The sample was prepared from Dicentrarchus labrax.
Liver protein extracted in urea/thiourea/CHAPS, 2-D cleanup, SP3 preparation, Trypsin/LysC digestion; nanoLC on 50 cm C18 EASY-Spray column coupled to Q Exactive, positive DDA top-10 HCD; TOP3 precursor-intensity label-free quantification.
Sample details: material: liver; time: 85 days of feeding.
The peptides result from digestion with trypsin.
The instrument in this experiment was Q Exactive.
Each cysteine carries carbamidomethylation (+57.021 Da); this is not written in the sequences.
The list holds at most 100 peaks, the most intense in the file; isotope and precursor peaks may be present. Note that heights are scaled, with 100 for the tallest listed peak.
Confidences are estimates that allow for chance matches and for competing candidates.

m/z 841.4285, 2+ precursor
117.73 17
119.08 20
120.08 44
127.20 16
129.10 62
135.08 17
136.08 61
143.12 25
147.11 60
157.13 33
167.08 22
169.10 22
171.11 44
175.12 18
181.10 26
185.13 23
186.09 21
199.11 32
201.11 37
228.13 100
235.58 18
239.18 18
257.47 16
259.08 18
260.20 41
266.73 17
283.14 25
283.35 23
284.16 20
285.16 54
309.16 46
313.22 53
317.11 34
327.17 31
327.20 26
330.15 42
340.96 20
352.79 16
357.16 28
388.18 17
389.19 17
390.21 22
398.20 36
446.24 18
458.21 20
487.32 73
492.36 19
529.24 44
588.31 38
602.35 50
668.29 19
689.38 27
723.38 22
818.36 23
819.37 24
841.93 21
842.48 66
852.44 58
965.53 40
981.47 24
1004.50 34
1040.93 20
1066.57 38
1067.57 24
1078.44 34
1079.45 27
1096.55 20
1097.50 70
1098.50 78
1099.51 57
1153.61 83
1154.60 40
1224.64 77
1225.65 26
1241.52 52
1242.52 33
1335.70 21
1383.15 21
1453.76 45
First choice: MPTQASTLYSN[Deamidated]NILK, probability 95%
Chemical formula: C73H120N18O25S
Precursor mass error: +1.9 ppm
Matched intensity: 39%
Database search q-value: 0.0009
Measured neutral mass: 1680.842 Da
Fragment matches:
  129.10 y1-H2O
  136.08 imm Y
  147.11 y1
  201.11 a2
  260.20 y2
  309.16 int. PTQ-H2O
  317.11 int. SN[Deamidated]N
  327.17 int. PTQ
  330.15 b3
  388.18 int. TQAS
  398.20 int. PTQA
  458.21 b4
  487.32 y4
  529.24 b5
  602.35 y5
  689.38 y6
  852.44 y7
  965.53 y8
  1066.57 y9
  1067.57 y9 isotope
  1153.61 y10
  1224.64 y11
  1225.65 y11 isotope
  1453.76 y13